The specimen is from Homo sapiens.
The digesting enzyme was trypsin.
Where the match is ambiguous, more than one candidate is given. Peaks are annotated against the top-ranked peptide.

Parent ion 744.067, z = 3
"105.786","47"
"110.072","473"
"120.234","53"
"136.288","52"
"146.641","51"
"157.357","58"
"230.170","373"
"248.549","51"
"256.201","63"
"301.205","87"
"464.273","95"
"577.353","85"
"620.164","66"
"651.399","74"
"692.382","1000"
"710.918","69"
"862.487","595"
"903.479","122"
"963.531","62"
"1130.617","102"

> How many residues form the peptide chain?
Residues: 16.

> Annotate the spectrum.
imm H 110.07, cleaved tag 230.17, b1 301.21, b2 464.27, b3 577.35, y4 651.40, b4 692.38, y6 862.49, b6 903.48, y7 963.53, b8 1130.62

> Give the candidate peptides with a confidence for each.
(tmt)-AYLDPNLNHTPNSSTK(tmt) - 99%

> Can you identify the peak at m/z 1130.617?
That peak, m/z 1130.617, is b8: the first 8 residues (AYLDPNLN), charge 1+.

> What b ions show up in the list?
b1, b2, b3, b4, b6 and b8.

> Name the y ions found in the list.
y4, y6 and y7.

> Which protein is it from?
Focal adhesion kinase 1 (PTK2, Q05397), residues 4 to 19.